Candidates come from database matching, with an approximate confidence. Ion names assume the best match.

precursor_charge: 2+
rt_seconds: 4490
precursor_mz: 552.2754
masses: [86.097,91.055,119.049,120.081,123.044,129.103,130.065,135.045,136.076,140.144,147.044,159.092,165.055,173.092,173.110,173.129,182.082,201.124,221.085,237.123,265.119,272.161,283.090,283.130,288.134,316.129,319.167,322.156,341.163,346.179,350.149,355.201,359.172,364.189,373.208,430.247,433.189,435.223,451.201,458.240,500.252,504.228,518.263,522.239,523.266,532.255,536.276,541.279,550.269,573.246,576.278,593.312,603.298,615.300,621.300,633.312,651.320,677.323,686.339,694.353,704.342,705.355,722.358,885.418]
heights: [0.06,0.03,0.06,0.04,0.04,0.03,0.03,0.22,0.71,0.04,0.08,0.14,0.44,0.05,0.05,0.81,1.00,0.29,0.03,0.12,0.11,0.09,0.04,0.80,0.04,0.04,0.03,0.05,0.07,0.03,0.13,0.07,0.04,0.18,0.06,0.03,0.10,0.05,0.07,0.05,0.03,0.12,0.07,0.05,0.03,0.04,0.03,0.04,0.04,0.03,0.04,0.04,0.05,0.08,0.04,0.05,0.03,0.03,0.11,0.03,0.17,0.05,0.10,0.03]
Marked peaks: [(182.082, "y1+"), (283.130, "y2+"), (201.124, "b2+"), (364.189, "b3+"), (550.269, "b4+"), (651.320, "b5+"), (722.358, "b6+"), (265.119, "y2-H2O+"), (435.223, "y4-H2O+"), (536.276, "y5-H2O+"), (885.418, "y7-H2O+"), (346.179, "b3-H2O+"), (532.255, "b4-H2O+"), (633.312, "b5-H2O+"), (704.342, "b6-H2O+"), (173.129, "a2+"), (173.092, "internal TA"), (272.161, "internal TAV"), (288.134, "internal WT"), (322.156, "internal YW-CO"), (341.163, "internal WTA-H2O"), (350.149, "internal YW"), (359.172, "internal WTA"), (373.208, "internal TAVT"), (433.189, "internal YWT-H2O"), (451.201, "internal YWT"), (458.240, "internal WTAV"), (522.239, "internal YWTA"), (86.097, "Imm-L/I"), (136.076, "Imm-Y"), (159.092, "Imm-W")]
Best match: SIYWTAVTY (0.99)
Mods: none
Molecular formula: C54H74N10O15
Monoisotopic mass: 1102.5335 Da
Precursor error: +2.5 ppm
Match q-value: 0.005
Source protein: E3 ubiquitin-protein ligase MARCHF5 (MARCHF5, Q9NX47)
Protein positions: 108-116
Protein's organism: Homo sapiens
Precursor neutral mass: 1102.536 Da

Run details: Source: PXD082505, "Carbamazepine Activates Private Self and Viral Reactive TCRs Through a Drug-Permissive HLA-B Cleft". Organism of origin: Homo sapiens. The study asks whether carbamazepine changes the HLA class I peptide repertoire of risk and non-risk HLA-B alleles, as part of explaining allele- and T-cell receptor-dependent carbamazepine hypersensitivity. Monoallelic 721.221 cells expressing HLA-B*15:02, HLA-B*57:01, HLA-B*58:01 or a B*58:01 T45M/E46A mutant were cultured without drug, with carbamazepine or with abacavir. Their HLA-bound peptides were profiled by immunopeptidomics (MAPPs). Sample details: strain: 721.221 B-lymphoblastoid cell line (monoallelic HLA); material: cells; genotype: HLA-B*15:02; treatment: no drug; extract: HLA class I-bound peptides (W6/32 immunoprecipitation, acid elution). Enzyme field: none; sample not digested. Which instrument and fragmentation? Orbitrap Fusion and HCD.